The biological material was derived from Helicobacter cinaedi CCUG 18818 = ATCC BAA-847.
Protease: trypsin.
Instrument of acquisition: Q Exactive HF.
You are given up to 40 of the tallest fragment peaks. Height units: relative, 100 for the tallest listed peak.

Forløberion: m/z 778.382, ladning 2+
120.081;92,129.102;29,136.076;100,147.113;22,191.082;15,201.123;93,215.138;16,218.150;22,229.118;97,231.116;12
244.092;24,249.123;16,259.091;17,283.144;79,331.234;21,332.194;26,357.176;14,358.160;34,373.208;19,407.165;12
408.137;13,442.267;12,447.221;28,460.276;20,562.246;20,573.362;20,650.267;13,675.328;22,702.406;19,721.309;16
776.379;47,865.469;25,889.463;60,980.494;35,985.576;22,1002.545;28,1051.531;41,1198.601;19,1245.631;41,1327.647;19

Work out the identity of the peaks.
120.08  F immonium
129.10  y1-H2O
136.08  Y immonium
147.11  y1
201.12  a2
218.15  y2
229.12  b2
259.09  int. EE
331.23  y3
358.16  b3
408.14  int. DYE
442.27  y4-H2O
460.28  y4
573.36  y5
702.41  y6
865.47  y7
980.49  y8
1051.53  y9
1198.60  y10
1327.65  y11

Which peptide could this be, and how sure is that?
1) VEEFADYELEIAK - 99%

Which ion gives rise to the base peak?
That peak, m/z 136.076, is Y immonium: the immonium ion of tyrosine.

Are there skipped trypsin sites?
Missed sites: 0.